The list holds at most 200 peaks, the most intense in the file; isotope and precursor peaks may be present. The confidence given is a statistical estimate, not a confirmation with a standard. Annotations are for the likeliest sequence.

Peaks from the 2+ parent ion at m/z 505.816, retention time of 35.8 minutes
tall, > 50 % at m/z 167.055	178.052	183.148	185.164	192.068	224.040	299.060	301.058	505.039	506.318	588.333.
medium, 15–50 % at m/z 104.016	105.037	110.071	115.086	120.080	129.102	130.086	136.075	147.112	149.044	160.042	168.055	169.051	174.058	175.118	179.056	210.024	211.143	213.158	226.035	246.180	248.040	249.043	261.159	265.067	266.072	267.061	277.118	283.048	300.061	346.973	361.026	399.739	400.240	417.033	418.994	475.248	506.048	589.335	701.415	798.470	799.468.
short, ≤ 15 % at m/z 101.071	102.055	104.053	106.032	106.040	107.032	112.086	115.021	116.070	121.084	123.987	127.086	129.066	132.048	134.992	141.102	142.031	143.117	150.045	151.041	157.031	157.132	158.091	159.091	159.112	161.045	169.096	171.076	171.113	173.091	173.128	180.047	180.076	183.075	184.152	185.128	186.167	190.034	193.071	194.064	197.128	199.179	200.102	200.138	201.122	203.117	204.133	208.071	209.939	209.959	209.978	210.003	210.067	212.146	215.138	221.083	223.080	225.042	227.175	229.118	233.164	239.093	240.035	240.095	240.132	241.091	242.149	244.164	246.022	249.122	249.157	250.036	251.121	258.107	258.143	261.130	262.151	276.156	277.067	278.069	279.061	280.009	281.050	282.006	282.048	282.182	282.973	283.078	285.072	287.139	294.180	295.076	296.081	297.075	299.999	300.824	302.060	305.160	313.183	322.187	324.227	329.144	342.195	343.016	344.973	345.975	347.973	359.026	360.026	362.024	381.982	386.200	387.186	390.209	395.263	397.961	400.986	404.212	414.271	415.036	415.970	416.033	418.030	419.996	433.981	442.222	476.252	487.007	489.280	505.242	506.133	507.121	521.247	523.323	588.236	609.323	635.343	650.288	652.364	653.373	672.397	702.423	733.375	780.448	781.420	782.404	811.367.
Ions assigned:
588.333,y5+
185.164,a2+
798.470,y7+
129.102,y1-H2O+
399.739,y7++
701.415,y6+
475.248,y4+
147.112,y1+
130.086,y1-NH3+
400.240,y7++ isotope
799.468,y7+ isotope
589.335,y5+ isotope
213.158,b2+
702.423,y6+ isotope
102.055,Imm-E
404.212,y3+
276.156,y2+
101.071,Imm-Q
387.186,y3-NH3+
258.143,y2-H2O+
476.252,y4+ isotope
186.167,a2+ isotope
386.200,y3-H2O+
Possible peptides:
#1 VIPLIAQEK - uncertain
#2 VLPLIAQEK - uncertain

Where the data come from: Digestion of the proteins employed trypsin. Spectrometer: Q Exactive HF.